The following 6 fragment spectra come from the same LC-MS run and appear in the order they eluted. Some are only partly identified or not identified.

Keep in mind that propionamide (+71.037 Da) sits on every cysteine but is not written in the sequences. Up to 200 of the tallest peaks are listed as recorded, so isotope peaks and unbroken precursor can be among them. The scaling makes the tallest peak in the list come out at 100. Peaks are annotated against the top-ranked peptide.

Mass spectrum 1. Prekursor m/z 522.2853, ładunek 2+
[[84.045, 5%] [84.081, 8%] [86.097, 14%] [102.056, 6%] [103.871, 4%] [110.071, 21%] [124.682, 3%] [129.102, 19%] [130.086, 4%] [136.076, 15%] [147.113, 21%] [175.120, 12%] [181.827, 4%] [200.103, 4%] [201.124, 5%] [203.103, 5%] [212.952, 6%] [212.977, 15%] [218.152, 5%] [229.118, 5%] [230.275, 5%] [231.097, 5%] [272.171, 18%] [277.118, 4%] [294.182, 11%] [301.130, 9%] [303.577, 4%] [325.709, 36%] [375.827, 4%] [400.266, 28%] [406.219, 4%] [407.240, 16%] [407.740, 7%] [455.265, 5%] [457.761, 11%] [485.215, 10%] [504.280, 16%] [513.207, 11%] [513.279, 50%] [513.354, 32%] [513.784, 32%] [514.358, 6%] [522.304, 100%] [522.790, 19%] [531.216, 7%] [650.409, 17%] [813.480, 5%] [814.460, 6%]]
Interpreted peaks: 84.05 E-H2O immonium, 84.08 K-NH3 immonium, 86.10 L/I immonium, 102.06 a1, 110.07 H immonium, 136.08 Y immonium, 175.12 y1, 203.10 a2, 231.10 b2, 272.17 y2, 301.13 internal-YH, 325.71 y5 2+, 400.27 y3, 407.24 y6 2+, 407.74 y6 2+ isotope, 457.76 y7 2+, 513.21 b4-H2O, 513.28 prec-H2O 2+, 513.35 y4, 513.78 prec-H2O 2+ isotope, 514.36 y4 isotope, 531.22 b4, 650.41 y5, 813.48 y6
Assignment: ETYHIKPR
Estimated probability: 99%
Alternative assignments: -
Matched intensity: 57%; Neutral mass: 1042.556 Da

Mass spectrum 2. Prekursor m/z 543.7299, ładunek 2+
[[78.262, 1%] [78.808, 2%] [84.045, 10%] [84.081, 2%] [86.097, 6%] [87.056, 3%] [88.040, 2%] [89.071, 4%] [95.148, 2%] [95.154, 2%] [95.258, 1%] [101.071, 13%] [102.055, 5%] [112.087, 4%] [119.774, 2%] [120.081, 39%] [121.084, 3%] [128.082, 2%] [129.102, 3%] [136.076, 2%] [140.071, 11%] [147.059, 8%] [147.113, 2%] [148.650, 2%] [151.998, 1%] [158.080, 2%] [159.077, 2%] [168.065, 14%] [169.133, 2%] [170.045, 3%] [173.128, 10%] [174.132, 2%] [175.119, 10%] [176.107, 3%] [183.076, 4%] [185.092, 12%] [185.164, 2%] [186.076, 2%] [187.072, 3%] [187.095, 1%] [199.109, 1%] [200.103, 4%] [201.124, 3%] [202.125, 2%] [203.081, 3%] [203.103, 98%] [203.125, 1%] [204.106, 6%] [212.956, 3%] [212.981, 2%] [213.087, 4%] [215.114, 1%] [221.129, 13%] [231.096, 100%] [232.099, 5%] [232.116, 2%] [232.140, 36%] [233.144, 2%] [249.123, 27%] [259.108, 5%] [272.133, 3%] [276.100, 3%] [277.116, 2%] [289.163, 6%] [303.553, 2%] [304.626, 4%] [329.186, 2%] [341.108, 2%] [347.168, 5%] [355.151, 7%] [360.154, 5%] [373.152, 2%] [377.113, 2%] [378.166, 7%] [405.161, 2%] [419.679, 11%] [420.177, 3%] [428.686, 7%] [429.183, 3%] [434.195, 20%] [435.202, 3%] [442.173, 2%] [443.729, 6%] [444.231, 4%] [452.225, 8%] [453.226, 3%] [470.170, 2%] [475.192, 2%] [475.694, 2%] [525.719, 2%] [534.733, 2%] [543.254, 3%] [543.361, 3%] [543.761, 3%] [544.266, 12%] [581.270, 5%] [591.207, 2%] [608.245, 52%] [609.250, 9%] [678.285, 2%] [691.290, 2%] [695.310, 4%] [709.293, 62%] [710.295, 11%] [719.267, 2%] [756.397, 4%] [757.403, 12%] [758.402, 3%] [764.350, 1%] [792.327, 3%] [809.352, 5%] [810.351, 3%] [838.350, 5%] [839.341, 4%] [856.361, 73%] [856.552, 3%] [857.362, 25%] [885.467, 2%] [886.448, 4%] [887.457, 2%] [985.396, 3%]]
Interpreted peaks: 84.05 E-H2O immonium, 88.04 D immonium, 101.07 Q immonium, 102.06 E immonium, 112.09 R-NH3 immonium, 136.08 Y immonium, 175.12 y1, 203.10 a2, 204.11 a2 isotope, 213.09 b2-H2O, 231.10 b2, 232.10 b2 isotope, 272.13 y2-H2O, 419.68 y6-H2O 2+, 420.18 y6-H2O 2+ isotope, 428.69 y6 2+, 534.73 prec-H2O 2+, 838.35 y6-H2O, 839.34 y6-NH3, 856.36 y6, 857.36 y6 isotope, 985.40 y7
Assignment: TEQTYCDR
Estimated probability: 80%
Alternative assignments: other [20%]
Neutral mass: 1085.445 Da

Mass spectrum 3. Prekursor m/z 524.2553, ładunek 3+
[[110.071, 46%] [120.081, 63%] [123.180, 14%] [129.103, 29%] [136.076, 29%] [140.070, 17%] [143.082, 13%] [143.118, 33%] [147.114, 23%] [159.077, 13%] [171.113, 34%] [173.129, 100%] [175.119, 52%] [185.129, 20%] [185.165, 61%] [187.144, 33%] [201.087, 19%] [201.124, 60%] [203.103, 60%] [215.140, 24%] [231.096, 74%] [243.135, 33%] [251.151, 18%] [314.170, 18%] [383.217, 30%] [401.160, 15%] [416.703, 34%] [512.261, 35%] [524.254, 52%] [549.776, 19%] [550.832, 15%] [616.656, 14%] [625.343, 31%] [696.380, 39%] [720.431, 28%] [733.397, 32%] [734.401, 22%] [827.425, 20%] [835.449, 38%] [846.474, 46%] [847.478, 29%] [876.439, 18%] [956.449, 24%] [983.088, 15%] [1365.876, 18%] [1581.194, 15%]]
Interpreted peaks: 110.07 H immonium, 175.12 y1, 203.10 a2, 231.10 b2, 314.17 internal-LEA, 383.22 y3, 512.26 y4, 524.25 prec 3+, 549.78 y10 2+, 625.34 y5, 696.38 y6, 827.43 y7, 956.45 y8
Assignment: TELEAAEMALEHAR
Estimated probability: 99%
Alternative assignments: -
Matched intensity: 34%; Neutral mass: 1569.744 Da

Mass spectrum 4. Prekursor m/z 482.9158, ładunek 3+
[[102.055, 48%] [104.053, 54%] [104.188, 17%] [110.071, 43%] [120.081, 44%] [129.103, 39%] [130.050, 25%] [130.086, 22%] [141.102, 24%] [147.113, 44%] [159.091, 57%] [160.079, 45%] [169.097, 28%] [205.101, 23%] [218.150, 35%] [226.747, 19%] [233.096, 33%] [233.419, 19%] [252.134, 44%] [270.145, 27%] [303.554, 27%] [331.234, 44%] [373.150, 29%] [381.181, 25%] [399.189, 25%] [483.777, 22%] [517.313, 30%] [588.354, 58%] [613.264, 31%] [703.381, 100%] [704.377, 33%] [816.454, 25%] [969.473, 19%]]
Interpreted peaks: 102.06 E immonium, 104.05 M immonium, 129.10 y1-H2O, 130.09 y1-NH3, 141.10 internal-PA-CO, 147.11 y1, 159.09 W immonium, 169.10 internal-PA, 205.10 a2, 218.15 y2, 233.10 b2, 252.13 internal-TPA-H2O, 270.15 internal-TPA, 331.23 y3, 373.15 internal-DAW, 399.19 internal-PATE, 517.31 y4, 588.35 y5, 613.26 b6-H2O, 703.38 y6, 816.45 y7
Assignment: MTPATELDAWLAK
Estimated probability: 99%
Alternative assignments: -
Matched intensity: 71%; Neutral mass: 1445.726 Da

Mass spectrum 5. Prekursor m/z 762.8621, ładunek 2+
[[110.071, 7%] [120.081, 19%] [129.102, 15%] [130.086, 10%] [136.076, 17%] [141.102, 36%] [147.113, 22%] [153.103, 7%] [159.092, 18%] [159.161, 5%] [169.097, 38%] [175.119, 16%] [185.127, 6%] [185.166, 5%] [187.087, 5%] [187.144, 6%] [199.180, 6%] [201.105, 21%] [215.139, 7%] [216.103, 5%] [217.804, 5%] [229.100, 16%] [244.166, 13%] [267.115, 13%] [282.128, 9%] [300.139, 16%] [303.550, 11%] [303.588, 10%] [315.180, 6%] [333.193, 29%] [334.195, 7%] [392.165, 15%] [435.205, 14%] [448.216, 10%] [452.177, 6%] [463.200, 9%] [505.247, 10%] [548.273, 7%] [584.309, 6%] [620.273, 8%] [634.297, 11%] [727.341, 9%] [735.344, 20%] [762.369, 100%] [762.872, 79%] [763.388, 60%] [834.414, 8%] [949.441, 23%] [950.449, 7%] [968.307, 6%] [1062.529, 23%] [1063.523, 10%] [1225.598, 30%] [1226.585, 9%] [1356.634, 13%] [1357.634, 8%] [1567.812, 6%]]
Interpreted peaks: 129.10 y1-H2O, 130.09 y1-NH3, 136.08 Y immonium, 141.10 a2, 147.11 y1, 159.09 W immonium, 169.10 b2, 201.11 internal-PM-CO, 229.10 internal-PM, 282.13 b3-H2O, 300.14 b3, 315.18 y2-H2O, 333.19 y2, 334.20 y2 isotope, 392.17 internal-PMY, 435.21 a4, 448.22 y3, 463.20 b4, 505.25 internal-PMYL, 620.27 internal-PMYLD, 634.30 y4, 727.34 y11 2+, 735.34 y5, 834.41 y6, 949.44 y7, 950.45 y7 isotope, 1062.53 y8, 1225.60 y9, 1356.63 y10, 1357.63 y10 isotope
Assignment: APMYLDVTWDWK
Estimated probability: 99%
Alternative assignments: -
Matched intensity: 52%; Neutral mass: 1523.710 Da

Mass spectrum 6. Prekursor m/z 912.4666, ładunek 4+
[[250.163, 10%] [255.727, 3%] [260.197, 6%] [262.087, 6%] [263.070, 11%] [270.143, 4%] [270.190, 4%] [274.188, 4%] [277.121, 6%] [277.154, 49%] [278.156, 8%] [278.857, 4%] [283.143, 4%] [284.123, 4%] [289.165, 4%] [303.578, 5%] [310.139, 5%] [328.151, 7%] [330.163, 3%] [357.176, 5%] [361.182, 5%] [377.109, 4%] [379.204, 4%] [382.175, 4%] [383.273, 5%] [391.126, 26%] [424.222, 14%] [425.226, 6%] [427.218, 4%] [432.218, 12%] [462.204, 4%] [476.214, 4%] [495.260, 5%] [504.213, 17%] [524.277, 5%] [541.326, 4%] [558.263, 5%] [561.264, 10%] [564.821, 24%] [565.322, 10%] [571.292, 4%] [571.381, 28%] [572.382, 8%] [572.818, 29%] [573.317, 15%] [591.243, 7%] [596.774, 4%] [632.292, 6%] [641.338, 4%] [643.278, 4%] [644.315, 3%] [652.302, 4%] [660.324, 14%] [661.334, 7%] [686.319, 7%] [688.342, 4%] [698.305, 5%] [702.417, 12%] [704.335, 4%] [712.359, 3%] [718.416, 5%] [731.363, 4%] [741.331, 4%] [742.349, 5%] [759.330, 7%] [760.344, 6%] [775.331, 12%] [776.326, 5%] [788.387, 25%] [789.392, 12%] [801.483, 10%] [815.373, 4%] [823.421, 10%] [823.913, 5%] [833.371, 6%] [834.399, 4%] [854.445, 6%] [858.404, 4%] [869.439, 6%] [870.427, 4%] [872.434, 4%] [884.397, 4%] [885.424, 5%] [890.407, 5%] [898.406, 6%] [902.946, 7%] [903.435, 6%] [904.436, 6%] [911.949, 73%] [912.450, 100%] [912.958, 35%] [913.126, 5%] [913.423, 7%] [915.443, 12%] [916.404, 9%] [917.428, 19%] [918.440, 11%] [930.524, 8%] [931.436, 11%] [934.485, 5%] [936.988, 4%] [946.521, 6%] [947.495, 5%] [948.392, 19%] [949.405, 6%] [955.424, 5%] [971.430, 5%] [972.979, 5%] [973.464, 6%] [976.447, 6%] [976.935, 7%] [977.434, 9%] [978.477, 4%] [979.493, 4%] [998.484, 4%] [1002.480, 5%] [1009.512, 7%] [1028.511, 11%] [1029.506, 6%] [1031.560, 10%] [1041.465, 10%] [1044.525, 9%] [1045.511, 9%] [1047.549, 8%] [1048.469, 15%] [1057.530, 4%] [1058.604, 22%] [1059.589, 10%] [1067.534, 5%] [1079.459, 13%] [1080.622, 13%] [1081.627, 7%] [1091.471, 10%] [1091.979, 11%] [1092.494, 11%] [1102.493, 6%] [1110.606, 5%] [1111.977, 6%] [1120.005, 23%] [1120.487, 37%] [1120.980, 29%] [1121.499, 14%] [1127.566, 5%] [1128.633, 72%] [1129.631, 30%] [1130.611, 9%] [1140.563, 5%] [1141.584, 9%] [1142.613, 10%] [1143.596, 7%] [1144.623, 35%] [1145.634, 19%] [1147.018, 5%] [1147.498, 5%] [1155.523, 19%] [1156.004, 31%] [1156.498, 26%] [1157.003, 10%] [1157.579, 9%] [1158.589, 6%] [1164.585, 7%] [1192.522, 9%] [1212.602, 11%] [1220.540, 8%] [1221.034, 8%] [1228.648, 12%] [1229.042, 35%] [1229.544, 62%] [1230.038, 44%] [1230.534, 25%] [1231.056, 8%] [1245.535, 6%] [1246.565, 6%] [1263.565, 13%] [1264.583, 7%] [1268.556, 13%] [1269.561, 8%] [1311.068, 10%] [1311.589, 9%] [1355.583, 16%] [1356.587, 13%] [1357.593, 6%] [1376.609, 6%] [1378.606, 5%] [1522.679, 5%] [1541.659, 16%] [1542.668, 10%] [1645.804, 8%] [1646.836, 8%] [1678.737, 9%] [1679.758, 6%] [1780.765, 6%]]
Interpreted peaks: 260.20 y2, 263.07 b2, 310.14 internal-PTE-H2O, 328.15 internal-PTE, 330.16 internal-SLE, 357.18 internal-DQL, 383.27 internal-ILR, 391.13 b3, 427.22 internal-VPTE, 476.21 a4, 504.21 b4, 558.26 internal-PTEVM, 564.82 y10 2+, 565.32 y10 2+ isotope, 571.38 y5, 572.38 y5 isotope, 591.24 b5, 686.32 b6-H2O, 702.42 y6, 704.34 b6, 801.48 y7, 815.37 b7-H2O, 823.42 b14 2+, 833.37 b7, 884.40 b8-CH4SO, 915.44 b16 2+, 930.52 y8, 948.39 b8, 1031.56 y9, 1079.46 b9, 1110.61 y10-H2O, 1128.63 y10, 1129.63 y10 isotope, 1192.52 b10, 1245.54 b11-H2O, 1263.57 b11, 1645.80 b14
Assignment: M(ox)DQLSLEDMLAILRPSLTNM(ox)DVPTEVMPTIIK
Estimated probability: 98%
Alternative assignments: -
Matched intensity: 21%; Neutral mass: 3645.837 Da

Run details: Sample species: Bos taurus. The study asks why Holstein dairy cows with high milk urea concentrations have lower renal clearance of urea, uric acid and creatinine. It compares renal clearance and the kidney cortex and medulla proteome of 9 high-milk-urea cows with 9 low-milk-urea cows kept on the same diet. Sample conditions: strain: German Holstein; material: kidney cortex and medulla; medium: total mixed ration, 15% crude protein. The protease used was trypsin. Which instrument? Q Exactive HF.